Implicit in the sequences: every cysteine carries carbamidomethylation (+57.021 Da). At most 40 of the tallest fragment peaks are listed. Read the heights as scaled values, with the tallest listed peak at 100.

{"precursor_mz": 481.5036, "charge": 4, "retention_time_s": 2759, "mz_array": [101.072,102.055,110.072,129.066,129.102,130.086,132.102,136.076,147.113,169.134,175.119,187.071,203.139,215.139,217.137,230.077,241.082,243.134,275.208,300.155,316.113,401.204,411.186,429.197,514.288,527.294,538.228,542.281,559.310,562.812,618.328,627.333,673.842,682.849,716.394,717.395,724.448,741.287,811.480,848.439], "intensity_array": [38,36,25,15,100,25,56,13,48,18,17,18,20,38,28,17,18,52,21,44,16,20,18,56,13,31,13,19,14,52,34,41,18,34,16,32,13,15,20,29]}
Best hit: LEGELQEANQSHQALKK (secure)
Modified residues: none
Formula: C81H135N25O29
Precursor mass error: -0.2 ppm
Matched intensity: 71%
Bond coverage: 11 of 16
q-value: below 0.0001
Precursor neutral mass: 1921.985 Da
Order not shown by the fragments: L1-E2, N9-Q10, H12-L15
Fragment assignments: 147.113: y1, 275.208: y2, 724.448: y6, 811.480: y7, 527.294: y9++, 562.812: y10++, 627.333: y11++, 243.134: b2, 300.155: b3, 429.197: b4, 542.281: b5, 129.102: y1-H2O, 130.086: y1-NH3, 618.328: y11-H2O++, 682.849: y12-NH3++, 411.186: b4-H2O, 215.139: a2, 401.204: a4, 514.288: a5, 187.071: EG internal, 316.113: EGE internal, 101.072: Imm-Q, 102.055: Imm-E, 110.072: Imm-H

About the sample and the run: Source organism: Mus musculus. The sample: genotype: wild type; material: kidney; extract: integral membrane fraction (carbonate-extracted); time: adult. Digestion: trypsin.